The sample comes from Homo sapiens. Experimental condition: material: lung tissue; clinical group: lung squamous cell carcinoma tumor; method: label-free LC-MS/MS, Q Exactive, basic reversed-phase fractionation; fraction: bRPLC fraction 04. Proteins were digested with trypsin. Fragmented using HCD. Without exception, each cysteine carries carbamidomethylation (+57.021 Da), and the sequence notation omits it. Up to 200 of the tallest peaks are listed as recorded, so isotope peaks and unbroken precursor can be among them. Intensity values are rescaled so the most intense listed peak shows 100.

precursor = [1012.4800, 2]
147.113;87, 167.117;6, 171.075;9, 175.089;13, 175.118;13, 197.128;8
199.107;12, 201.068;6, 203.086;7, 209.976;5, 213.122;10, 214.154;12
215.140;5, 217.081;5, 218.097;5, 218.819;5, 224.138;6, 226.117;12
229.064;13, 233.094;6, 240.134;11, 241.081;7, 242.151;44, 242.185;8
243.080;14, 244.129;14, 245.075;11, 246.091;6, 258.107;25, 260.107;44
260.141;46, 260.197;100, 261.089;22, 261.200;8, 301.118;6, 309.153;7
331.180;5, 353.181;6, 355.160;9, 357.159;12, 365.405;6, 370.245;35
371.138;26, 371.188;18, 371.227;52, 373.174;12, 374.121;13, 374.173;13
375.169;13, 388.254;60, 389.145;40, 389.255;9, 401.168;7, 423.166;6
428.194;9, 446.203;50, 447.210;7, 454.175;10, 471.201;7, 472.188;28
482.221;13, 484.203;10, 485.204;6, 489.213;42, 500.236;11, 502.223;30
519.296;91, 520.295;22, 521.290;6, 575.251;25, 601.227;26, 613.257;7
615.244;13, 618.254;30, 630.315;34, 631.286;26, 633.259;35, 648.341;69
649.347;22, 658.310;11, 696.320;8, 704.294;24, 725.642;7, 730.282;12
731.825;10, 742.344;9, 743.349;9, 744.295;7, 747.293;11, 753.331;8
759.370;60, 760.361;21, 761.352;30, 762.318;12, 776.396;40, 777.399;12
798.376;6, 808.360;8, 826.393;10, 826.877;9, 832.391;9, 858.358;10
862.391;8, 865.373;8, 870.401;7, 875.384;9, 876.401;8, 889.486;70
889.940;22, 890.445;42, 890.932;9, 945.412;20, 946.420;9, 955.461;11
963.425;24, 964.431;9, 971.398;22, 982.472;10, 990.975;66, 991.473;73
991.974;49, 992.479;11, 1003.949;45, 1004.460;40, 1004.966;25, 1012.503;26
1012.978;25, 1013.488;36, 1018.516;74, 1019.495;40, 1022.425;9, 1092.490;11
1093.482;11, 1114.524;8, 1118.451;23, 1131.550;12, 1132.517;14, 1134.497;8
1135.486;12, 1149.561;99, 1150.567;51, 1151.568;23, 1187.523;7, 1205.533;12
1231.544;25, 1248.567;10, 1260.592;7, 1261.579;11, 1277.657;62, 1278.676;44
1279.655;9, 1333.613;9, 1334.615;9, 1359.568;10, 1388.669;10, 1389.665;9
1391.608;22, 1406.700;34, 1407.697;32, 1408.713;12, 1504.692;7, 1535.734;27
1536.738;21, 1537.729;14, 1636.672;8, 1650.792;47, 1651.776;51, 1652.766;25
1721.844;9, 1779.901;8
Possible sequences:
1. [Carbamyl]-AMKDEEKMEIQEMQLK (50%)
2. [Carbamyl]-AMKDEEKMELQEMQLK (50%)
Explained peaks for the leading candidate: 147.11 y1+; 214.15 internal IQ-CO; 217.08 internal DE-CO; 218.10 a2+; 233.09 internal ME-CO; 242.15 internal IQ; 242.19 y2-H2O+; 243.08 internal ME-H2O; 244.13 internal KD; 245.08 internal DE; 246.09 b2+; 258.11 internal QE; 260.11 internal MQ; 260.14 internal MK; 260.20 y2+; 261.09 internal ME; 261.20 y2+ 13C; 355.16 internal KDE-H2O; 357.16 b3-NH3+; 370.25 y3-H2O+; 371.14 internal QEM-H2O; 371.23 y3-NH3+; 373.17 internal KDE; 374.12 internal DEE; 374.17 internal MEI; 375.17 internal MKD; 388.25 y3+; 389.15 internal QEM; 389.26 y3+ 13C; 471.20 b4-H2O+; 472.19 b4-NH3+; 489.21 b4+; 500.24 internal EIQE; 519.30 y4+; 520.30 y4+ 13C; 601.23 b5-NH3+; 618.25 b5+; 630.32 y5-H2O+; 648.34 y5+; 649.35 y5+ 13C; 730.28 b6-NH3+; 747.29 b6+; 753.33 b12++; 759.37 y6-NH3+; 776.40 y6+; 777.40 y6+ 13C; 858.36 b7-NH3+; 875.38 b7+; 889.49 y7+; 889.94 y14++; 890.45 y14++ 13C; 955.46 y15++; 1003.95 precursor-NH3++; 1018.52 y8+; 1118.45 b9-NH3+; 1131.55 y9-H2O+; 1132.52 y9-NH3+; 1135.49 b9+; 1149.56 y9+; 1150.57 y9+ 13C; 1151.57 y9+ 13C2; 1231.54 b10-NH3+; 1248.57 b10+; 1277.66 y10+; 1359.57 b11-NH3+; 1388.67 y11-H2O+; 1389.67 y11-H2O+ 13C; 1406.70 y11+; 1407.70 y11+ 13C; 1408.71 y11+ 13C2; 1535.73 y12+; 1536.74 y12+ 13C; 1537.73 y12+ 13C2; 1636.67 b13+; 1650.79 y13+